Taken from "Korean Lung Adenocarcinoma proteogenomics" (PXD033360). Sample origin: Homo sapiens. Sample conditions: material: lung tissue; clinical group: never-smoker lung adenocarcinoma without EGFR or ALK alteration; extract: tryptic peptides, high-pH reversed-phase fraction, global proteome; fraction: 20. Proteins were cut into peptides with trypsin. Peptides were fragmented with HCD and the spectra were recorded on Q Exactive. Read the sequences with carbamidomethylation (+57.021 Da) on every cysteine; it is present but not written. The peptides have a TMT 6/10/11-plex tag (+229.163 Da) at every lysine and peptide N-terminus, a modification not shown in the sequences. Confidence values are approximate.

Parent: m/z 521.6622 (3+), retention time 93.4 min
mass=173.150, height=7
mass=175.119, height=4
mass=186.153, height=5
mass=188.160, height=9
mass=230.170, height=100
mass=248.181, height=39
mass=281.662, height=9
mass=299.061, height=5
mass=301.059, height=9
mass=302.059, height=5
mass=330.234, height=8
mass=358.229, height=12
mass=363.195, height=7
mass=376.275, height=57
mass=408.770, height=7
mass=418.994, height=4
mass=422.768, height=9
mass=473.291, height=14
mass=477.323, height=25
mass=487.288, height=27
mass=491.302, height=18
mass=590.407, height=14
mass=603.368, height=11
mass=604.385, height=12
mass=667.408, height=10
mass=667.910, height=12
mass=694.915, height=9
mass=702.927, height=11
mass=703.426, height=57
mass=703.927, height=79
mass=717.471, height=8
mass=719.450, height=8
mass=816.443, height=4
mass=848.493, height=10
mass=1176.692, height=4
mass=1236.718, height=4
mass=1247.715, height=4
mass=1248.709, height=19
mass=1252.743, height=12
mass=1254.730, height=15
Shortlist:
  QKEEITK	probable
  QEKEITK	outside chance
Chemical formula: C61[13C]12H126N13[15N]3O20; Calculated monoisotopic mass: 1561.9648 Da; Intensity explained: 40%; Organism: Homo sapiens
What each peak is (top candidate): 230.170 (tag ion), 330.234 (a1), 358.229 (b1), 376.275 (y1), 422.768 (b3(2+)), 477.323 (y2), 487.288 (b4(2+)), 590.407 (y3), 719.450 (y4), 848.493 (y5)